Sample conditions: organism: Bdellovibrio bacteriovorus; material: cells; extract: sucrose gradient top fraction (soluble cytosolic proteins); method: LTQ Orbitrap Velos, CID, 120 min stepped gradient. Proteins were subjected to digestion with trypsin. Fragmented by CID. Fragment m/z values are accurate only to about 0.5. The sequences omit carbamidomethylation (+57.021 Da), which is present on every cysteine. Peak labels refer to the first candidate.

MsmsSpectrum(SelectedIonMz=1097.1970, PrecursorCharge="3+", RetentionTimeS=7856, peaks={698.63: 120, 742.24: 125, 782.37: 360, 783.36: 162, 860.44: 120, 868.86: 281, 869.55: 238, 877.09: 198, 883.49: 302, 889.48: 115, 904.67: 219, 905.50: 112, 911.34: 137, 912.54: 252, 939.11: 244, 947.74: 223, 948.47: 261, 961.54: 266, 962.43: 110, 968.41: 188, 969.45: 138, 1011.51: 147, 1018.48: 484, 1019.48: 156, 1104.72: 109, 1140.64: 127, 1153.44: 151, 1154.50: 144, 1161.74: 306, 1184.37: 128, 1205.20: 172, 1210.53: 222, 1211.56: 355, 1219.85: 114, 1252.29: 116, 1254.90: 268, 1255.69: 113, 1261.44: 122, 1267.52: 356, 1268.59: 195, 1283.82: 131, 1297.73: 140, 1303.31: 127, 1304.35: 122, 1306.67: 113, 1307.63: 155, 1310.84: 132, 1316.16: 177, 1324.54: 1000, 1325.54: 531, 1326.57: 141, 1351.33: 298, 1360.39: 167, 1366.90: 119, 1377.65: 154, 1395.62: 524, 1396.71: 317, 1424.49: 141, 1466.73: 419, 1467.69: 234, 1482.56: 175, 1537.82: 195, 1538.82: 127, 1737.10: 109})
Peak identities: y8 at 782.37, y9 +E at 911.34, y10 +G at 968.41, y13 +AGG at 1153.44, y14 +G at 1210.53, y15 +G at 1267.52, y16 +G at 1324.54, y17 +A at 1395.62, y18 +S at 1482.56, y21 2+ +QAA at 877.09, y22 2+ +A at 912.54, y31 2+ at 1360.39, y32 2+ +Q at 1424.49, b8 at 883.49, b9 +Q at 1011.51, b10 +E at 1140.64, b11 +A at 1211.56, b14 +LAA at 1466.73, b15 +A at 1537.82, b18 2+ +QAA at 904.67, b24 2+ at 1104.72, b26 2+ +GG at 1161.74, b28 2+ +GE at 1254.90, b12-H2O at 1306.67, b12-NH3 at 1307.63, b19-H2O 2+ or y23-H2O 2+ at 939.11, b13-H2O or y17-H2O at 1377.65, y8 isotope at 783.36, y10 isotope at 969.45, y15 isotope at 1268.59, y16 isotope at 1325.54, y17 isotope at 1396.71, b14 isotope at 1467.69, b15 isotope at 1538.82
Call: VETLQAQLQEALAAAQAASAGGGAGGGEGGM(+15.99)SSAEK - 99%
Cleavages seen: 18 of 35 | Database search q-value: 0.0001 | From protein: Uncharacterized protein (Bd2687, Q6MJT1) | Organism: Bdellovibrio bacteriovorus | Observed mass: 3288.569 Da | Order not shown by the fragments: V1-L4, A6-L8, L12-A14, Q16-A18, G29-K36